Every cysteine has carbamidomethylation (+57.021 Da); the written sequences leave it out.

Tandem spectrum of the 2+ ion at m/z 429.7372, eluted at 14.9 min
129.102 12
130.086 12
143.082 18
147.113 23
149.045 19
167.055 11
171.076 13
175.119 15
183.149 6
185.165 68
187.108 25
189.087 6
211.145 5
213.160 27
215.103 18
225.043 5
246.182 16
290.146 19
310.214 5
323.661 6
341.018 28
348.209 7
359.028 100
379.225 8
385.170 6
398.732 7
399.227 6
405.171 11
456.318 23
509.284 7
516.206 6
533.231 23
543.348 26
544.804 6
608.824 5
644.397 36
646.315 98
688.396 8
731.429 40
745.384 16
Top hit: LVLQDDR
ID confidence: 99%
Calculated monoisotopic mass: 857.4607 Da; Intensity explained: 36%; Backbone bonds with an ion: 6 of 6; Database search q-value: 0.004; Precursor neutral mass: 857.460 Da; Residues the ladder does not order: none
Peak assignments: 175.12 -> y1; 185.17 -> a2; 213.16 -> b2; 290.15 -> y2; 323.66 -> y5^2; 405.17 -> y3; 516.21 -> y4-NH3; 533.23 -> y4; 646.32 -> y5; 745.38 -> y6

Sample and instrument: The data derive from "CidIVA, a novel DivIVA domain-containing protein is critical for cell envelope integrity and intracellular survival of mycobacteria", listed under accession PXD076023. The sample: organism: Mycobacterium smegmatis; material: cell lysate immunoprecipitate; treatment: anti-FLAG pull-down; time: 12 h growth. Cleavage enzyme: trypsin. Instrument and fragmentation method: orbitrap, HCD.